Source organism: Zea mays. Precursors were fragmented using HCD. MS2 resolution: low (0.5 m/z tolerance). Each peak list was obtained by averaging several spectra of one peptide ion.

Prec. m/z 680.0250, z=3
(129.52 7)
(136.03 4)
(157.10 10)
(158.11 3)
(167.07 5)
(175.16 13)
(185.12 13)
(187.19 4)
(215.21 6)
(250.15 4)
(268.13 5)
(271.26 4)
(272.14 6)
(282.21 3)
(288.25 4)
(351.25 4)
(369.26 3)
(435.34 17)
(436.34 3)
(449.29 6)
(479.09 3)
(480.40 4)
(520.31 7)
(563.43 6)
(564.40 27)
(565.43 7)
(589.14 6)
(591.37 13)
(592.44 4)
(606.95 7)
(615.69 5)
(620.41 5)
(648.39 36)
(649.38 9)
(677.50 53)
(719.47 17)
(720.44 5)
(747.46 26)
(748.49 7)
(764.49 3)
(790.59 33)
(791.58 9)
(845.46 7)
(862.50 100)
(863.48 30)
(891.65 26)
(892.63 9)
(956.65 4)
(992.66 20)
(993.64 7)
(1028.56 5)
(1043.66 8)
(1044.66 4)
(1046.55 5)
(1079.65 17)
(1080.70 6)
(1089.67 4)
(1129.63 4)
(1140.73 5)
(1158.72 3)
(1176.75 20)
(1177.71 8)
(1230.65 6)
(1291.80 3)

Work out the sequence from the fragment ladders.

The precursor at m/z 680.0250 with charge 3+ has a neutral mass of 2037.053 Da.

Beginning at water plus a proton (19.018), read the y ions from the C-terminus:
y1 175.16: +156.14 = R
y2 288.25: +113.09 = L/I
y3 435.34: +147.09 = F
y4 564.40: +129.06 = E
y5 677.50: +113.10 = L/I
y6 790.59: +113.09 = L/I
y7 891.65: +101.06 = T
y8 992.66: +101.01 = T
y9 1079.65: +86.99 = S
y10 1176.75: +97.10 = P
y11 1291.80: +115.05 = D
Gap from the last y ion to MH+: 746.26 = an unread stretch

b series read N-terminus first; origin at a proton (1.007):
b ion 449.29: +448.28 = an unread stretch
b ion 520.31: +71.02 = A
b ion 591.37: +71.06 = A
b ion 648.39: +57.02 = G
b ion 747.46: +99.07 = V
b ion 862.50: +115.04 = D
b ion 1046.55: +184.05 = a gap (could be A + L/I, or P + S, in either order)

Putting the steps together: <448.28>AAGVDPSTTLLEFLR. This is not a full sequence. Each L may be isoleucine.

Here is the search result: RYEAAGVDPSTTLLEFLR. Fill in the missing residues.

Gap 448.28 -> RYE (448.207)
Its calculated mass is 2037.053 Da, and the precursor gives 2037.053.

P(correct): 99%
Assignments: 862.50: b8; 677.50: y5; 648.39: b6; 790.59: y6; 863.48: b8 isotope; 564.40: y4; 891.65: y7; 747.46: b7; 1176.75: y10; 992.66: y8; 1079.65: y9; 719.47: a7; 435.34: y3; 175.16: y1; 591.37: b5; 157.10: y1-H2O; 649.38: b6 isotope; 791.58: y6 isotope; 892.63: y7 isotope; 1177.71: y10 isotope; 520.31: b4; 748.49: b7 isotope; 993.64: y8 isotope; 845.46: b8-NH3; 1080.70: y9 isotope; 1230.65: b12-H2O; 449.29: b3; 589.14: y10++; 1046.55: b10; 1028.56: b10-H2O; 620.41: a6; 288.25: y2; 592.44: b5 isotope; 1129.63: b11-H2O; 480.40: b9++; 271.26: y2-NH3; 1291.80: y11; 1158.72: y10-H2O; 436.34: y3 isotope